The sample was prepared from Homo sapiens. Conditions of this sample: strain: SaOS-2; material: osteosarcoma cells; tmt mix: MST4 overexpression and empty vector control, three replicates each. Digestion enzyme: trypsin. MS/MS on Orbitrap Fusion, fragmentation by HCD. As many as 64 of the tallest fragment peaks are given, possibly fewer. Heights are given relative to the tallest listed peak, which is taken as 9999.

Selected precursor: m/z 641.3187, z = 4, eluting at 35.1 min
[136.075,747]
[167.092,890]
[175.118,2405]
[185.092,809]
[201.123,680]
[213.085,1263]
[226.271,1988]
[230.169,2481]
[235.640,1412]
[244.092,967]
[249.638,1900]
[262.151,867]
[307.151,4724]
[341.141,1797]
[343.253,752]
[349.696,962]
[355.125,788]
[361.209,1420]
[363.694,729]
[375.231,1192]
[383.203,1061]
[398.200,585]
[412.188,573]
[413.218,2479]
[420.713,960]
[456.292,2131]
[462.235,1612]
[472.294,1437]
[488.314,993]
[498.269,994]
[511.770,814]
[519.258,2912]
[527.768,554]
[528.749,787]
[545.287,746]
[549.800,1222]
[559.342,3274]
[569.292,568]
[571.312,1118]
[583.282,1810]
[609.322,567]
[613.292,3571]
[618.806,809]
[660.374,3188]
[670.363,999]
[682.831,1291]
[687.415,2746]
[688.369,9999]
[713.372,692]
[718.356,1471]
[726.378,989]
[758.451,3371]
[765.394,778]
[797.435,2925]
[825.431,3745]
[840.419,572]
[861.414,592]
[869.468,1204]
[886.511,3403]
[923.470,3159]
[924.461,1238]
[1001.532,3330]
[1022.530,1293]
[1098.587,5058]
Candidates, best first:
#1 (tmt)-MHDLNTDQENLVGTH(cam)DAPIR, probability 0.90
Modifications: a TMT 6/10/11-plex tag on the N-terminus and carbamidomethylation on H15
Theoretical neutral mass: 2561.2495 Da
Matched intensity: 30%
Bonds covered: 12 of 19
Protein match: Mitotic checkpoint protein BUB3 (BUB3, O43684)
Location: 81-100
Organism: Homo sapiens
Precursor neutral mass: 2561.246 Da
Order not fixed by the main ion series: T6-D7, Q8-L11, G13-T14, A17-I19
Marked peaks: 307.15 (b3++) | 613.29 (b3) | 923.47 (y8) | 230.17 (cleaved tag) | 175.12 (y1) | 456.29 (y4) | 249.64 (b2++) | 462.24 (y8++) | 361.21 (b1) | 1022.53 (y9) | 571.31 (y5) | 383.20 (y6++) | 498.27 (b2) | 726.38 (b4) | 420.71 (b5++) | 511.77 (y9++) | 528.75 (b7++) | 765.39 (y6) | 363.69 (b4++) | 840.42 (b5)